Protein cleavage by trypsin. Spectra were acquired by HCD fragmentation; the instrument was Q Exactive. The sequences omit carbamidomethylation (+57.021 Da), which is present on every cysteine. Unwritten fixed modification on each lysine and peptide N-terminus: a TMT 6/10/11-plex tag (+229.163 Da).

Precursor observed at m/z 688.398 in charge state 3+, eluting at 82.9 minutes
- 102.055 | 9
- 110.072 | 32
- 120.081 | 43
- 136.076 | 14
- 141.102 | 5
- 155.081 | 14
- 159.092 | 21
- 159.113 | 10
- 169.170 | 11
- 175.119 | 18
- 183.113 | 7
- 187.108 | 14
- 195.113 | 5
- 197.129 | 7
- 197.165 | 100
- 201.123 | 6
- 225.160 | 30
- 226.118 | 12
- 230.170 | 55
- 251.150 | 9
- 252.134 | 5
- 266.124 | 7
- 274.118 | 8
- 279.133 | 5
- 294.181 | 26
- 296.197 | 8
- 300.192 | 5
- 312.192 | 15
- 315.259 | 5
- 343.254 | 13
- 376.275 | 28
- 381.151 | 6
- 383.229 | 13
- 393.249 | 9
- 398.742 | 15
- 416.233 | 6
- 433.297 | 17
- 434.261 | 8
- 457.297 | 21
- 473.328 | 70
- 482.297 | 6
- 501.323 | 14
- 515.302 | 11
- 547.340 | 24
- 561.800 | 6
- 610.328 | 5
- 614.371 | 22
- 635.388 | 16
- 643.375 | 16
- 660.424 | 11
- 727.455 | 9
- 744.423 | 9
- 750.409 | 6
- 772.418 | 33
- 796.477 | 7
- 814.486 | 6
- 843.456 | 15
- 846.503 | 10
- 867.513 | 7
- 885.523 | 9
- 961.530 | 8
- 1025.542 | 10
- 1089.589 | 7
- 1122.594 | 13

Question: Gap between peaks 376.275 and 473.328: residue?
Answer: That is a gap of 97.053, so it matches proline (P) (residue mass 97.053).

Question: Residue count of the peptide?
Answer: Residue count: 16.

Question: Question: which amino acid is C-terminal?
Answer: K, lysine.

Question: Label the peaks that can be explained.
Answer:
- imm. F, 120.081
- intact tag, 230.170
- int(VIS), 300.192
- y1, 376.275
- b2, 416.233
- y2, 473.328
- b3, 515.302
- b4, 614.371
- b5, 727.455
- b6-H2O, 796.477
- b6, 814.486
- b7-H2O, 867.513
- b7, 885.523

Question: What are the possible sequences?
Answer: {"ADVVISAFGSVLSDPK": "99%"}

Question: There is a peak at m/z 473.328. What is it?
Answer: The peak at m/z 473.328 is the ion y2, which here means the last 2 residues (PK), charge 1+.